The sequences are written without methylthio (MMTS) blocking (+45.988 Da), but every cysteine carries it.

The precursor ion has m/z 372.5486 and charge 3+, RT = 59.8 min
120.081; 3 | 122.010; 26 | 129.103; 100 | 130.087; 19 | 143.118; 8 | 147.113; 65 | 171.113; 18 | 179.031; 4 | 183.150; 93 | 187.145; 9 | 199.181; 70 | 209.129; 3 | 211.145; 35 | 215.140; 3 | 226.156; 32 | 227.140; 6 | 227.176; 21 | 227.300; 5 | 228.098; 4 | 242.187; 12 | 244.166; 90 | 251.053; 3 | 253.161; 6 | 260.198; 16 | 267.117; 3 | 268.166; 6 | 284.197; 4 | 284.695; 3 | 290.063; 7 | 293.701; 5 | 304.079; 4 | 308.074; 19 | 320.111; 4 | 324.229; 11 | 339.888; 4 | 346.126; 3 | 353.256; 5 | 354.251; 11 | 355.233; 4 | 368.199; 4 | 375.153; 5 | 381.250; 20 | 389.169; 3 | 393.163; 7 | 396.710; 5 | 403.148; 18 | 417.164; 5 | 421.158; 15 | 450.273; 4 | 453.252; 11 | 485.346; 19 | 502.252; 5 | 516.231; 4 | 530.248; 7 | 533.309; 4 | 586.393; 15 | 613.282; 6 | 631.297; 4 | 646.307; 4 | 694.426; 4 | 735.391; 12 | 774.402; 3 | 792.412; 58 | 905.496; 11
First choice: PLLGCTIKPK
Chance of being right: 99%
Other contenders: n/a
PTMs: only the fixed ones
Chemical formula: C50H90N12O12S2
Precursor error: -0.3 ppm
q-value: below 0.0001
Measured neutral mass: 1114.624 Da
Fragment annotation:
120.081; 3 <unknown> | 122.010; 26 <unknown> | 129.103; 100 <y1-H2O> | 130.087; 19 <y1-NH3> | 143.118; 8 <int. LG-CO> | 147.113; 65 <y1> | 171.113; 18 <int. LG> | 179.031; 4 <unknown> | 183.150; 93 <a2> | 187.145; 9 <int. TI-CO> | 199.181; 70 <int. LL-CO> | 209.129; 3 <unknown> | 211.145; 35 <b2> | 215.140; 3 <int. TI> | 226.156; 32 <y2-H2O> | 227.140; 6 <y2-NH3> | 227.176; 21 <int. LL> | 227.300; 5 <unknown> | 228.098; 4 <unknown> | 242.187; 12 <int. IK> | 244.166; 90 <y2> | 251.053; 3 <int. CT> | 253.161; 6 <unknown> | 260.198; 16 <unknown> | 267.117; 3 <unknown> | 268.166; 6 <unknown> | 284.197; 4 <int. LLG> | 284.695; 3 <y5-H2O++> | 290.063; 7 <int. GCT-H2O> | 293.701; 5 <y5++> | 304.079; 4 <unknown> | 308.074; 19 <int. GCT> | 320.111; 4 <int. LGC> | 324.229; 11 <b3> | 339.888; 4 <unknown> | 346.126; 3 <unknown> | 353.256; 5 <a4> | 354.251; 11 <y3-H2O> | 355.233; 4 <y3-NH3> | 368.199; 4 <y6++> | 375.153; 5 <unknown> | 381.250; 20 <b4> | 389.169; 3 <unknown> | 393.163; 7 <unknown> | 396.710; 5 <y7++> | 403.148; 18 <unknown> | 417.164; 5 <unknown> | 421.158; 15 <int. LGCT> | 450.273; 4 <unknown> | 453.252; 11 <y8++> | 485.346; 19 <y4> | 502.252; 5 <a5> | 516.231; 4 <unknown> | 530.248; 7 <b5> | 533.309; 4 <unknown> | 586.393; 15 <y5> | 613.282; 6 <b6-H2O> | 631.297; 4 <b6> | 646.307; 4 <unknown> | 694.426; 4 <unknown> | 735.391; 12 <y6> | 774.402; 3 <y7-H2O> | 792.412; 58 <y7> | 905.496; 11 <y8>

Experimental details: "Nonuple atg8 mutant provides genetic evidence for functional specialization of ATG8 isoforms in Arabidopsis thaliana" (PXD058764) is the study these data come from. Sample from Arabidopsis thaliana. Peptides were produced with trypsin as the protease. Acquisition: HCD on Orbitrap Exploris 480.